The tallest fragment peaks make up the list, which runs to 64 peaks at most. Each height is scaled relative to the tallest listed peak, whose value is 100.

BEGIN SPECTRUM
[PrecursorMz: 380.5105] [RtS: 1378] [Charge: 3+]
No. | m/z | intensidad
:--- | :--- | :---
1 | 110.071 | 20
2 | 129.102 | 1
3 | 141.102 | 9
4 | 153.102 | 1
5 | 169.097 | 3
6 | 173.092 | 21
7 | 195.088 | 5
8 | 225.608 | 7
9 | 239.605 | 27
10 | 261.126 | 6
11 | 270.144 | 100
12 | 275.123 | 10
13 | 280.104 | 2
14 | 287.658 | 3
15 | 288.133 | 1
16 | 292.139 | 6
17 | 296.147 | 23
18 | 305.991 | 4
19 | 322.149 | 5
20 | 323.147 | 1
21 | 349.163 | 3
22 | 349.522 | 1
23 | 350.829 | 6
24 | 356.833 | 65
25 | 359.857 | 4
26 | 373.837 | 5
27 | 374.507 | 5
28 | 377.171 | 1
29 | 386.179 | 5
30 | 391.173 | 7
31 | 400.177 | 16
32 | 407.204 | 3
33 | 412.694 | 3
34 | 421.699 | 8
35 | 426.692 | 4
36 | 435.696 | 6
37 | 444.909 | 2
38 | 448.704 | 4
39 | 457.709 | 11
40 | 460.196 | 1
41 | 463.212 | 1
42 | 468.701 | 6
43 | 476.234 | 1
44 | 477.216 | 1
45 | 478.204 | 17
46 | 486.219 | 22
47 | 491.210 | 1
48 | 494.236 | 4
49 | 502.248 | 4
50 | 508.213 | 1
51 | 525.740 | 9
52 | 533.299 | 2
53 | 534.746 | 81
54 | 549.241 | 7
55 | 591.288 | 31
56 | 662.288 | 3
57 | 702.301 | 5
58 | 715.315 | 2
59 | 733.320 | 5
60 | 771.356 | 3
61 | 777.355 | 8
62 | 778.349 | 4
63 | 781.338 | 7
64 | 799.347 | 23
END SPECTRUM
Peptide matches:
1) APGHGEPSHPPG (99%)
Modified residues: none
Chemical formula: C49H70N16O16
Calculated monoisotopic mass: 1138.5156 Da
Mass error: -5.2 ppm
Organism: Homo sapiens
Observed mass: 1138.510 Da
Peak labels: 110.071: Imm-H; 141.102: a_2; 169.097: b_2; 173.092: y_2; 195.088: int. GH; 270.144: y_3; 275.123: b_6^2; 292.139: int. PGH; 296.147: y_6^2; 322.149: int. PSH; 349.163: int. PGHG; 356.833: y_11^3; 374.507: prec-18^3; 407.204: y_4; 426.692: b_9-18^2; 435.696: b_9^2; 448.704: y_9-18^2; 457.709: y_9^2; 477.216: y_10-18^2; 478.204: int. PGHGE; 486.219: y_10^2; 494.236: y_5; 525.740: y_11-18^2; 534.746: y_11^2; 549.241: b_6; 591.288: y_6; 715.315: b_8-18; 733.320: b_8; 777.355: y_8

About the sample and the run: Species: Homo sapiens. The experiment used HCD for fragmentation.